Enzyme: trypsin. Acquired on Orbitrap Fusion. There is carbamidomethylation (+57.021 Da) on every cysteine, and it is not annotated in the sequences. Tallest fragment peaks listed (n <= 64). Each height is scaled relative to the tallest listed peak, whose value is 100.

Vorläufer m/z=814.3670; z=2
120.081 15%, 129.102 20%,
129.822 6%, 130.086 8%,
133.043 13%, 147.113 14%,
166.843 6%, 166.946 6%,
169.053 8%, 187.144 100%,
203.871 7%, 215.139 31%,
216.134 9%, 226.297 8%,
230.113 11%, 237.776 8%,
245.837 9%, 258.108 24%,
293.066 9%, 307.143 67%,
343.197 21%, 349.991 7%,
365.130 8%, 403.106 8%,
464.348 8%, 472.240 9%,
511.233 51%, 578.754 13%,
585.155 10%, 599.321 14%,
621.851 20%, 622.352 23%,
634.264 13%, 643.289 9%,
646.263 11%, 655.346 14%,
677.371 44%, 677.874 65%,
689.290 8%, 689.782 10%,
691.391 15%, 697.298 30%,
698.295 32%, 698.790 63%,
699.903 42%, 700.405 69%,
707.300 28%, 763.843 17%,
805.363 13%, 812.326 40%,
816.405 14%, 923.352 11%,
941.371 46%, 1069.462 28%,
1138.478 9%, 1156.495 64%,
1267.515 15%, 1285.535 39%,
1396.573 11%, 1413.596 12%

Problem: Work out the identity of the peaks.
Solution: y1 +K = 147.113, y2 +C = 307.143, y4 +GF = 511.233, y6 +AD = 697.298, y7 +D = 812.326, y8 +E = 941.371, y9 +K = 1069.462, y10 +S = 1156.495, y10++ = 578.754, y11 +E = 1285.535, y12 +Q = 1413.596, y12++ = 707.300, y13++ +L = 763.843, b2 +TL = 215.139, b3 +Q = 343.197, b4 +E = 472.240, b7 +SKE = 816.405, y1-H2O = 129.102, y1-NH3 = 130.086, y8-H2O = 923.352, y10-H2O = 1138.478, y11-H2O = 1267.515, y11-H2O++ = 634.264, y12-NH3 = 1396.573, y12-H2O++ = 698.295, y12-NH3++ = 698.790, a2 = 187.144, parent-H2O++ = 805.363, int SK = 216.134, int QE-CO = 230.113, int QE = 258.108, int GFC = 365.130, imm F = 120.081, imm C(cam) = 133.043

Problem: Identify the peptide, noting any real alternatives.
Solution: TLQESKEDADGFCK - 99%

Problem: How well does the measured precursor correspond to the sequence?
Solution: Calculation gives m/z 814.3671, hence an error of -0.1 ppm.

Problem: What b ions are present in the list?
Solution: b2, b3, b4 and b7.

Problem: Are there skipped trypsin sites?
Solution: 1 missed: after K6.

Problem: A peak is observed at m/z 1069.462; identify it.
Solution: For m/z 1069.462, the assignment is y9: the last 9 residues (KEDADGFCK), charge 1+.